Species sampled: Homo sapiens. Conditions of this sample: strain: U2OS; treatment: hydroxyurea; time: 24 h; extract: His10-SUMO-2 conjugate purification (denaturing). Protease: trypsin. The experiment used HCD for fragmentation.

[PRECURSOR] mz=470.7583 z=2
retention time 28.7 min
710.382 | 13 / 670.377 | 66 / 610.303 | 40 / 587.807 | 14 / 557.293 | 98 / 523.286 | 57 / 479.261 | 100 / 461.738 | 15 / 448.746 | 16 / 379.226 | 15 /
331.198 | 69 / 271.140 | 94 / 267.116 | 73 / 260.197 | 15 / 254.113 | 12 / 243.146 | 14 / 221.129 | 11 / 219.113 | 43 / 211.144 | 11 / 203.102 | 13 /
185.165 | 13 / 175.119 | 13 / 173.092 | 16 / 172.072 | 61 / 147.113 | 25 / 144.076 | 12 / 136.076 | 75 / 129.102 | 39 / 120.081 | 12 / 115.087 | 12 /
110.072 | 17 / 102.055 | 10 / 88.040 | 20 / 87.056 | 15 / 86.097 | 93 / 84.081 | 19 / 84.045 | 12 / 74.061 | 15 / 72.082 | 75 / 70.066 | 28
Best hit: NGVIPEPSK
Conf.: 99%
PTMs: none
Elemental formula: C41H69N11O14
Theoretical neutral mass: 939.5025 Da
Mass error: -0.5 ppm
Intensity explained: 55%
Cleavages seen: 5 of 8
Source protein: Zinc finger CCHC domain-containing protein 7 (ZCCHC7, Q8N3Z6)
Protein positions: 404-412
Protein's organism: Homo sapiens
Neutral mass: 939.502 Da
Residues whose order the peaks leave open: N1-G2, P5-E6, P7-S8
What each peak is:
710.382 | 13 [?] / 670.377 | 66 [y6] / 610.303 | 40 [?] / 587.807 | 14 [?] / 557.293 | 98 [y5] / 523.286 | 57 [?] / 479.261 | 100 [?] / 461.738 | 15 [?] / 448.746 | 16 [?] / 379.226 | 15 [?] /
331.198 | 69 [y3] / 271.140 | 94 [b3] / 267.116 | 73 [?] / 260.197 | 15 [?] / 254.113 | 12 [b3-NH3] / 243.146 | 14 [a3] / 221.129 | 11 [?] / 219.113 | 43 [?] / 211.144 | 11 [internal IP] / 203.102 | 13 [?] /
185.165 | 13 [?] / 175.119 | 13 [?] / 173.092 | 16 [?] / 172.072 | 61 [b2] / 147.113 | 25 [y1] / 144.076 | 12 [a2] / 136.076 | 75 [?] / 129.102 | 39 [y1-H2O] / 120.081 | 12 [?] / 115.087 | 12 [?] /
110.072 | 17 [?] / 102.055 | 10 [imm E] / 88.040 | 20 [?] / 87.056 | 15 [a1] / 86.097 | 93 [imm L/I] / 84.081 | 19 [imm K-NH3] / 84.045 | 12 [imm E-H2O] / 74.061 | 15 [?] / 72.082 | 75 [imm V] / 70.066 | 28 [imm P]